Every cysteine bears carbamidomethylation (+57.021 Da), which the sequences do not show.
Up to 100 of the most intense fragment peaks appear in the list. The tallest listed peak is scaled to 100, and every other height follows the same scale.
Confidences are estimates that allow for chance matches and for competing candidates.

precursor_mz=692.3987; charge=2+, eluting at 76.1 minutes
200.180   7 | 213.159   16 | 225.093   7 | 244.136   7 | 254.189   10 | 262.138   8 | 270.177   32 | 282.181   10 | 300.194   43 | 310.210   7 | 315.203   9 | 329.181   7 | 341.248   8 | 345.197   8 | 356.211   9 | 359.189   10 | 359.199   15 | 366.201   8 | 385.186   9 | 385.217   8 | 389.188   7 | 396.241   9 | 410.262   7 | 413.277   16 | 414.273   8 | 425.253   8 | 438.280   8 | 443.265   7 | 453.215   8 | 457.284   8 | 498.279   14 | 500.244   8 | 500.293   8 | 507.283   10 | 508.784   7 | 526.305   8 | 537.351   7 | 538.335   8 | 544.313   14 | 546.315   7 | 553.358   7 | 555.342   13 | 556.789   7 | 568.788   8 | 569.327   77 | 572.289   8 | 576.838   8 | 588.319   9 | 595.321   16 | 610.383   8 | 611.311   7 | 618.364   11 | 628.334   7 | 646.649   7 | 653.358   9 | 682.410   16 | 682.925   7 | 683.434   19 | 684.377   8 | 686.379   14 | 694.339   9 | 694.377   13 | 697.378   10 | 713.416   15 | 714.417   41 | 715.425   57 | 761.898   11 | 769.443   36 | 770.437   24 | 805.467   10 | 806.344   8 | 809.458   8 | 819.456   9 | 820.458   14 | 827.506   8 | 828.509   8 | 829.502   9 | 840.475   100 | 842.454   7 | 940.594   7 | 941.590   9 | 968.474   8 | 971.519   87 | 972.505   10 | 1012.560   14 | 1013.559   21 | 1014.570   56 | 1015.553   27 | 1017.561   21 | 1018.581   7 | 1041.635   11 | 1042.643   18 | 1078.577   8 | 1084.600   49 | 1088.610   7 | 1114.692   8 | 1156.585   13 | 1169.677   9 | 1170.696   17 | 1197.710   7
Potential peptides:
1. VSILMASIPLPDK: firm
PTMs: none | Error: -1.1 ppm | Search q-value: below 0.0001 | Protein match: Purine nucleoside phosphorylase (PNP, P00491) | Position in protein: 275-287 | Taxon: Homo sapiens | Observed mass: 1382.783 Da | Cleavage: one end was not made by the enzyme | Order taken from the database: V1-I3, P9-L10, D12-K13
Peak identities:
ion	m/z
y2	262.138
b3-18	282.181
b3	300.194
y3	359.189
b4	413.277
b5-18	526.305
b5	544.313
y5	569.327
y6	682.410
b7-18	684.377
y7	769.443
y8	840.475
y9	971.519
y10	1084.600

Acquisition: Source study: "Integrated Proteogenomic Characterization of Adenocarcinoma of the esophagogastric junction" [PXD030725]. Taxonomy: Homo sapiens. Proteomic and phosphoproteomic profiling of esophagogastric junction adenocarcinoma tumors and paired normal adjacent tissues from patients. The design supports tumor versus normal adjacent tissue comparisons and comparison of proteomic subtypes among tumors. Conditions of this sample: material: esophagogastric junction tissue. The protein sample was treated with trypsin for digestion. Mass spectrometer: autoflex.